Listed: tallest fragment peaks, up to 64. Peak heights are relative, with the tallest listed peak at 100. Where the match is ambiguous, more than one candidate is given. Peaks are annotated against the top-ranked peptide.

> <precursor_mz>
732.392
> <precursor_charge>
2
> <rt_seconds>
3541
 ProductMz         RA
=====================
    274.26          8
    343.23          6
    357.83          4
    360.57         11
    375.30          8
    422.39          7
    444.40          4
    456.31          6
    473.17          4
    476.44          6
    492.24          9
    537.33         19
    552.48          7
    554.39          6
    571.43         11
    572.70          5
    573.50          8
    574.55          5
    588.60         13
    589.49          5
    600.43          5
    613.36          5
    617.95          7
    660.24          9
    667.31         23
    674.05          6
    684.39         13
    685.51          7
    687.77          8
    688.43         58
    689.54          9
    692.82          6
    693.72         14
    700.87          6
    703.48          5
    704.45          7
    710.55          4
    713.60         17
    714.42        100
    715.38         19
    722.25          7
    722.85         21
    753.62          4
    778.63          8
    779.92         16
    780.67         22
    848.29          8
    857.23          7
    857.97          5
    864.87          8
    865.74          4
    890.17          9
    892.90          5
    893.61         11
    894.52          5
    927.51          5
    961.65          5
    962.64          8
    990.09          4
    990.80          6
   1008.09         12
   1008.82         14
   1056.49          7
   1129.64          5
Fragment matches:
| m/z | ion |
|---|---|
| 343.23 | b3 |
| 422.39 | y3 |
| 456.31 | b4 |
| 537.33 | y4 |
| 554.39 | b5-NH3 |
| 571.43 | b5 |
| 667.31 | b6-NH3 or y12-H2O++ |
| 684.39 | b6 |
| 685.51 | b6 M+1 |
| 693.72 | y6 |
| 753.62 | b7-H2O |
| 780.67 | y7 |
| 893.61 | y8 |
| 894.52 | y8 M+1 |
| 927.51 | b9 |
| 1008.82 | y9 |
Shortlist:
1. IDNIDISGVDLQR(+6.02)	0.99
PTMs: a heavy SILAC label on R13
Formula: C55[13C]6H104N18O23
Intensity explained: 25%
Bond coverage: 7 of 12
Source protein: ATP-dependent bile acid permease (YBT1, P32386)
Protein positions: 1441-1453
Taxon: Saccharomyces cerevisiae
Observed mass: 1462.769 Da

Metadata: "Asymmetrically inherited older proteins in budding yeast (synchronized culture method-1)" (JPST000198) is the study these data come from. Source organism: Saccharomyces cerevisiae. The study looks for older proteins that are asymmetrically kept by budding yeast mother cells during division. Cells were synchronized in G1 with alpha-factor mating pheromone, then grown through one cycle while newly made proteins were labelled with a stable isotope amino acid. Mother and daughter cells were then separated and analysed in three datasets, each split into fractions. Digest: trypsin. The mass spectrometer used for acquisition was LTQ Orbitrap. The fragment scans are low resolution (about ±0.5 m/z).